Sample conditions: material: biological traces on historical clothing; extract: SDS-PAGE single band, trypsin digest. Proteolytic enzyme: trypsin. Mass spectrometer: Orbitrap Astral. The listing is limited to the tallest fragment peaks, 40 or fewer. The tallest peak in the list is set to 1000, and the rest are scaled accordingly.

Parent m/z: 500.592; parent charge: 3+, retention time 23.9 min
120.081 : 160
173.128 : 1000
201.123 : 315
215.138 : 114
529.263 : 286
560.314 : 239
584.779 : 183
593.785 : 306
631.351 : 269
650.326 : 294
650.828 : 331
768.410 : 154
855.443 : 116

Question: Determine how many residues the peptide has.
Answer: Length: 14 residues.

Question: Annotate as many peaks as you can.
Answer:
ion	m/z
y5	560.31
y6 +A	631.35
y7 +H	768.41
y8 +S	855.44
y10^2 +AM	529.26
y11^2 +E	593.79
y12^2 +I	650.33
b2 +SL	201.12
y11-H2O^2	584.78
a2	173.13
int(IT)	215.14
y12^2+i	650.83

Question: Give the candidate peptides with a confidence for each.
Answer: SLIEAMSHAGITNR
Reliability: 99%